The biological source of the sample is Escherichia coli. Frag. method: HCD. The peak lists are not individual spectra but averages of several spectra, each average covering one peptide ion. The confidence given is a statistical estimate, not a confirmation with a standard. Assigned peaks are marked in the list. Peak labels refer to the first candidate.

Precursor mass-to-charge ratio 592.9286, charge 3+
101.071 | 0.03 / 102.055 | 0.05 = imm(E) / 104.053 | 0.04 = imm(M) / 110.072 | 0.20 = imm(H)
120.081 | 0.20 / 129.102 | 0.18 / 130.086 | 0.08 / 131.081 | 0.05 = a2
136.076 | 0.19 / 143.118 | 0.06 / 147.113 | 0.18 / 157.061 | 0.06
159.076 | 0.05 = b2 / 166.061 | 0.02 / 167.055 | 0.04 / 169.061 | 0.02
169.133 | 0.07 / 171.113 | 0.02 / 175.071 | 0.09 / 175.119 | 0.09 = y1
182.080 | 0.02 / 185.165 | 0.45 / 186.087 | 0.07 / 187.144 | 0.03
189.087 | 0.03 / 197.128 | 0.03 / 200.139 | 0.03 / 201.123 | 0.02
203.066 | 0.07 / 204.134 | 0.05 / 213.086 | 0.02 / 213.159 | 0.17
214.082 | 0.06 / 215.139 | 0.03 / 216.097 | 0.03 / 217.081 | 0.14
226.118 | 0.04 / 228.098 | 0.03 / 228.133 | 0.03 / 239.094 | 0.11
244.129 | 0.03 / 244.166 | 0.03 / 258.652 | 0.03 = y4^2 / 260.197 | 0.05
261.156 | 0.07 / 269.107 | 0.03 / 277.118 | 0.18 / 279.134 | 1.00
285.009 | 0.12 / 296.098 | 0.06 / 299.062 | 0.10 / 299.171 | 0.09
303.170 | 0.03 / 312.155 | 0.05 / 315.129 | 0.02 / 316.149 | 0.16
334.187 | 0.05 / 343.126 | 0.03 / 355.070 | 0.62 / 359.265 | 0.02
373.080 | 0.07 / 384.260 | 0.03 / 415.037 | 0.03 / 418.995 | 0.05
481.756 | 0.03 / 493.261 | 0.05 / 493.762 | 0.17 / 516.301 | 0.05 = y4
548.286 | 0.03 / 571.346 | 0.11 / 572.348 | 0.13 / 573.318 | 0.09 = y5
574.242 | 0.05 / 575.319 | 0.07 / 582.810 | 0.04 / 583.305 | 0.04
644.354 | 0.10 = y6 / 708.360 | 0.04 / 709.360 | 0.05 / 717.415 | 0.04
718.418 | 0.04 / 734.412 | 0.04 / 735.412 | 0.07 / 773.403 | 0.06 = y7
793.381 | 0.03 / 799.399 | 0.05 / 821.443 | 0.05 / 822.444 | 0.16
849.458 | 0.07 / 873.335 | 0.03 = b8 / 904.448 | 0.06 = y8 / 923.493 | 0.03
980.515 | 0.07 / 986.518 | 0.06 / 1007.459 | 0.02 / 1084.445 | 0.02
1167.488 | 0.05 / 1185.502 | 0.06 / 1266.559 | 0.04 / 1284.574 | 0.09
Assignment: TGDEM(+15.99)HSVMEAGPMLR
How sure: 85%
Modifications: oxidation on M5
Formula: C71H117N21O26S3
Backbone bonds with an ion: 7 of 15
Order taken from the database: T1-G2, D3-V8, P13-L15